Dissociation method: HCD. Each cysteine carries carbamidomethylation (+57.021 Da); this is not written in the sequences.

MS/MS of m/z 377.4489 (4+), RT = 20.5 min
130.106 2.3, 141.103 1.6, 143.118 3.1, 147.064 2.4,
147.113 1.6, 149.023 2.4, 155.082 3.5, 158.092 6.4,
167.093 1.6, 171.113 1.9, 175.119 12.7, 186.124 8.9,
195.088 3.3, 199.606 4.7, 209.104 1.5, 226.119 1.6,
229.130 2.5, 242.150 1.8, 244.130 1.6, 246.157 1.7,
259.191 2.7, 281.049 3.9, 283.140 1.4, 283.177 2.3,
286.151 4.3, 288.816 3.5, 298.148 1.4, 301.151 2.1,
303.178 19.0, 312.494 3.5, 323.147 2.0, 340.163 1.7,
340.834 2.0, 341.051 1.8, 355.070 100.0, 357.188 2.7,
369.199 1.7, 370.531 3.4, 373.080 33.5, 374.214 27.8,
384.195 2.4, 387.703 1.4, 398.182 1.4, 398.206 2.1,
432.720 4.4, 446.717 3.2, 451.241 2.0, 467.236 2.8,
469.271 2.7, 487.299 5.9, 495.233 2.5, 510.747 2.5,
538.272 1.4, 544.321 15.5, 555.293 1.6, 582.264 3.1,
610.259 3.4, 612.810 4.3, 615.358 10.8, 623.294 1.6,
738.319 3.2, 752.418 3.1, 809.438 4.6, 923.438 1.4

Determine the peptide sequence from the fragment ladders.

In neutral form, the 4+ precursor at m/z 377.4489 has a mass of 1505.766 Da.

y ladder, read from the C-terminal end, beginning with water plus a proton (19.018):
y1 175.119: +156.101 = R
y2 246.157: +71.038 = A
y3 303.178: +57.021 = G
y4 374.214: +71.036 = A
y5 487.299: +113.085 = L/I
y6 544.321: +57.022 = G
y7 615.358: +71.037 = A
y8 752.418: +137.060 = H
y9 809.438: +57.020 = G
Gap from the last y ion to MH+: 697.34 = residues left unassigned

Stepping through the b ions from the N-terminus, beginning from a proton (1.007):
b2 155.082: +154.075 = a gap that may be G + P (this step gives no order)
b3 283.177: +128.095 = K
b4 398.206: +115.029 = maybe D

From b 398.206, y 809.438 and the neutral mass: 300.14 = a gap that may be H + Y, or N + W (this step gives no order)

What the steps support is [gap 154.075]K[gap 115.029][gap 300.14]GHAGLAGAR; they leave the rest open. Any L could be I.

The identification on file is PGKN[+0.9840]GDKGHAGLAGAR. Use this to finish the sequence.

154.075 Da is PG, whose residues add up to 154.074.
115.029 Da is N[+0.9840], whose residues add up to 115.027.
300.14 Da is GDK, whose residues add up to 300.143.
Whole peptide: calculated 1505.770 Da, measured 1505.766.

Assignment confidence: high
Interpreted peaks: internal GL-CO = 143.12 | b2 = 155.08 | y1-NH3 = 158.09 | internal GH-CO = 167.09 | internal GL = 171.11 | y1 = 175.12 | internal GK = 186.12 | internal GH = 195.09 | b4^2 = 199.61 | internal HA = 209.10 | y2-NH3 = 229.13 | internal AGL = 242.15 | internal KN[+0.9840] = 244.13 | y2 = 246.16 | b3 = 283.18 | y3-NH3 = 286.15 | b9^3 = 298.15 | internal GKN[+0.9840] = 301.15 | y3 = 303.18 | internal GHAG = 323.15 | b11^3 = 340.83 | y4-NH3 = 357.19 | y12^3 = 370.53 | y4 = 374.21 | b4 = 398.21 | b9^2 = 446.72 | y10^2 = 469.27 | y5 = 487.30 | b11^2 = 510.75 | y6 = 544.32 | y12^2 = 555.29 | y13^2 = 612.81 | y7 = 615.36 | y8 = 752.42 | y9 = 809.44